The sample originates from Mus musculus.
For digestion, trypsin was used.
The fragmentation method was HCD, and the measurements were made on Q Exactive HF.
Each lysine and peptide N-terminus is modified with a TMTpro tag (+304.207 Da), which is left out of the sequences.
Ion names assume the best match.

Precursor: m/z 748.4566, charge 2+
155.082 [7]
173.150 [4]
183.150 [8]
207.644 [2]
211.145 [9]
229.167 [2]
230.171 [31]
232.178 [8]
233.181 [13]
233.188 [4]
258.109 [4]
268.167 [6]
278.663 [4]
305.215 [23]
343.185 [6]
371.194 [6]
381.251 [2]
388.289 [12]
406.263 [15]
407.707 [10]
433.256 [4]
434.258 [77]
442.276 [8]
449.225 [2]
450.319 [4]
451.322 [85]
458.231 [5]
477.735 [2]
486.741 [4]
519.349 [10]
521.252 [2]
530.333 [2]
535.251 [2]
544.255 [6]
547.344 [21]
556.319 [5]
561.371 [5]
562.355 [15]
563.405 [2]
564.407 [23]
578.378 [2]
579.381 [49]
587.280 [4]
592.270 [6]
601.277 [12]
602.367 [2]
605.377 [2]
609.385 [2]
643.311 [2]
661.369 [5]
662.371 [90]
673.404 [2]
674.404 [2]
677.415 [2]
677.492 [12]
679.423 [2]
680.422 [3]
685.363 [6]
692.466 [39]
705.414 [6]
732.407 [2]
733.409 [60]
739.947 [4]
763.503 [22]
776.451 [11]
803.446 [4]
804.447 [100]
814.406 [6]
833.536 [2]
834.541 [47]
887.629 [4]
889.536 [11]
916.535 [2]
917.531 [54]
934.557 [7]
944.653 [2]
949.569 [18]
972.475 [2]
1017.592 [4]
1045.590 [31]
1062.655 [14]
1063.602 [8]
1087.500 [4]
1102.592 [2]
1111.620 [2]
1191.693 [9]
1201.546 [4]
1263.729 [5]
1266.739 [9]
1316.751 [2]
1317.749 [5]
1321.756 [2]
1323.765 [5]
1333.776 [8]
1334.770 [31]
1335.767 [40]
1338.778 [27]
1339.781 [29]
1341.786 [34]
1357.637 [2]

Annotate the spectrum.
y1 +K = 451.322, y2 +Q = 579.381, y3 +L = 692.466, y4 +A = 763.503, y5 +A = 834.541, y6 +D = 949.569, y7 +I = 1062.655, b1 +E = 434.258, b2 +I = 547.344, b3 +D = 662.371, b4 +A = 733.409, b5 +A = 804.447, b6 +L = 917.531, b7 +Q = 1045.590, y2-H2O = 561.371, y2-NH3 = 562.355, a1 = 406.263, a2 = 519.349, a4 = 705.414, a5 = 776.451, a6 = 889.536, a7 = 1017.592, p-NH3(2+) = 739.947, int(DAA) = 258.109, int(IDAA) = 371.194, intact tag = 305.215

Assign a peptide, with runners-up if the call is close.
EIDAALQK (prob. 99%)
Further peaks fit a co-eluting peptide: HNEETGDNVGPLIIK (3+), giving b2 = 556.319, y2 = 564.407, y3 = 677.492, b3 = 685.363, b4 = 814.406, y5 = 887.629, y6 = 944.653, b6 = 972.475, b7 = 1087.500, b8 = 1201.546, b10 = 1357.637